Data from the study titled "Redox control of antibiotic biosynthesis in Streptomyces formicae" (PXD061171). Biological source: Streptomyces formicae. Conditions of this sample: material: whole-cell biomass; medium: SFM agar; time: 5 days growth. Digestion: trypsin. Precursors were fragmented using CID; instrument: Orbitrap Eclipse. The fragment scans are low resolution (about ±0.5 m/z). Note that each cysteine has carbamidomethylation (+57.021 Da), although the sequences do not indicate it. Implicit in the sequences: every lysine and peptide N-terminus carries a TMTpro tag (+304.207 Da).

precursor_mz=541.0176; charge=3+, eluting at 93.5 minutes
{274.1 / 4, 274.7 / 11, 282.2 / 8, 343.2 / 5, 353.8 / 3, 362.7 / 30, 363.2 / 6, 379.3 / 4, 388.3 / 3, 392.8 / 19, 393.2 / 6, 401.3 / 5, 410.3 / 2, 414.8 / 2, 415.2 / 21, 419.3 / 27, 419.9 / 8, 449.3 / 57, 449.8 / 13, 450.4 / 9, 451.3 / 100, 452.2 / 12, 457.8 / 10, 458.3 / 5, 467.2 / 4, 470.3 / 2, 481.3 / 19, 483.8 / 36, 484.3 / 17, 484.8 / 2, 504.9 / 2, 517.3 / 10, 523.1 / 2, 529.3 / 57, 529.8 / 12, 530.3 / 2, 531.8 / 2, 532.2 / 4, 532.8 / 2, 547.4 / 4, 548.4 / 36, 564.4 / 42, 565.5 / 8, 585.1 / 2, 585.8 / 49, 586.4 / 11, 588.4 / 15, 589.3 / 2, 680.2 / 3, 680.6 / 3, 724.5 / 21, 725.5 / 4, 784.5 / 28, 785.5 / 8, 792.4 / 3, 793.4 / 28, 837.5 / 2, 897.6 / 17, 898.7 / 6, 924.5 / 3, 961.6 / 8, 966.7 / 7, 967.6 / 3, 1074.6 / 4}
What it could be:
1. AVLPVLCLK | 99%
Modifications: only the fixed ones | Molecular formula: C63[13C]14H135N13[15N]4O17S | Calculated monoisotopic mass: 1620.0294 Da | Share of listed intensity explained: 61% | Bond coverage: 6 of 8 | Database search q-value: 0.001 | Protein's organism: Streptomyces formicae | Specificity: one end was not made by the enzyme
Peaks accounted for:
343.2,b4++
362.7,y3++
392.8,b5++
419.3,y4++
449.3,b6++
451.3,y1
452.2,y1 isotope
517.3,y6++
529.3,b7++
547.4,y2-NH3
564.4,y2
565.5,y2 isotope
585.8,b8++
588.4,b3
589.3,b3 isotope
724.5,y3
725.5,y3 isotope
784.5,b5
785.5,b5 isotope
837.5,y4
897.6,b6
898.7,b6 isotope